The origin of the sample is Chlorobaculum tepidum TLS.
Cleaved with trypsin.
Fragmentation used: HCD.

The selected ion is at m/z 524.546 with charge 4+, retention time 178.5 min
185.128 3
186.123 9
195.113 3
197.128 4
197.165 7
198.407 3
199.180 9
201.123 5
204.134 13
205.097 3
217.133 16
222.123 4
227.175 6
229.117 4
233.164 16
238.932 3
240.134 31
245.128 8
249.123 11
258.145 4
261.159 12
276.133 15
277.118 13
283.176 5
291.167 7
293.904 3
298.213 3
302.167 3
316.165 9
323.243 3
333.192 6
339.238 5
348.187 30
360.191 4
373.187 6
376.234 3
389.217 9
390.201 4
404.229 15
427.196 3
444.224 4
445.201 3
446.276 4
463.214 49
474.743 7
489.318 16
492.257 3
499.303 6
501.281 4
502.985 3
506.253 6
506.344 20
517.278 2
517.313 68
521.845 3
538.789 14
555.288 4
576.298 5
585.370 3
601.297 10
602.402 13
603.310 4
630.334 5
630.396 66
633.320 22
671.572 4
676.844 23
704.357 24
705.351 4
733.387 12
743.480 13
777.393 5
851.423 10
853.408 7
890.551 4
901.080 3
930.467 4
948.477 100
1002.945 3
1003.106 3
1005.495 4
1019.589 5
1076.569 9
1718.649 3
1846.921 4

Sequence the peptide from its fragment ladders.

Precursor neutral mass is 2094.155 Da (m/z 524.546, charge state 4+).

y series from the C-terminal end, starting value H2O + H+ (19.018):
y2 204.134: +185.116 = possibly G + K
y3 291.167: +87.033 = S
y4 348.187: +57.020 = G
y5 463.214: +115.027 = a gap consistent with D
y6 576.298: +113.084 = L/I
y7 633.320: +57.022 = G
y8 704.357: +71.037 = A
y9 851.423: +147.066 = F
y10 948.477: +97.054 = P
y11 1076.569: +128.092 = K
Gap from the last y ion to MH+: 1018.59 = an open gap

b series, read from the N-terminus, starting from a proton (1.007):
b2 186.123: +185.116 = possibly G + K
b3 333.192: +147.069 = F
b4 404.229: +71.037 = A
b5 517.313: +113.084 = L/I
b6 630.396: +113.083 = L/I
b7 743.480: +113.084 = L/I
b8 890.551: +147.071 = F
b9 1019.589: +129.038 = E

These steps get as far as [gap 185.116]FALLLFEKPFAGL[gap 115.027]GS[gap 185.116], leaving the gaps open. Read L as L or I.

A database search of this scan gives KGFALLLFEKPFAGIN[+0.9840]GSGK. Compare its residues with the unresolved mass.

The gap of 185.116 is KG, calculated 185.116.
The gap of 115.027 is N[+0.9840], calculated 115.027.
The gap of 185.116 is GK, calculated 185.116.
The whole peptide comes to 2094.151 Da, against 2094.155 measured.

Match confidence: very high, 99%
Labelled peaks: y10 = 948.477 | b5 = 517.313 | b6 = 630.396 | y5 = 463.214 | int. EK-H2O = 240.134 | y4 = 348.187 | y8 = 704.357 | y13 2+ = 676.844 | y7 = 633.320 | int. PF-CO = 217.133 | int. LF-CO = 233.164 | a5 = 489.318 | int. GFA = 276.133 | b4 = 404.229 | y11 2+ = 538.789 | int. FE = 277.118 | a6 = 602.402 | y2 = 204.134 | b7 = 743.480 | int. LF = 261.159 | y14 2+ = 733.387 | int. FE-CO = 249.123 | int. PFAGIN[+0.9840] = 601.297 | y9 = 851.423 | b3-NH3 = 316.165 | b2 = 186.123 | int. GFAL = 389.217 | int. LL-CO = 199.180 | y11 = 1076.569 | int. PF = 245.128 | y10 2+ = 474.743 | y3 = 291.167 | int. PFAG = 373.187 | b5-H2O = 499.303 | b3 = 333.192 | int. LL = 227.175 | int. IN[+0.9840]-CO = 201.123 | y6 = 576.298 | b9 = 1019.589 | y10-H2O = 930.467 | b8 = 890.551 | int. IN[+0.9840] = 229.117 | int. LFE = 390.201 | int. EK = 258.145 | y12 2+ = 603.310 | y5-H2O = 445.201 | a4 = 376.234 | int. GF = 205.097 | int. ALL = 298.213 | int. AL = 185.128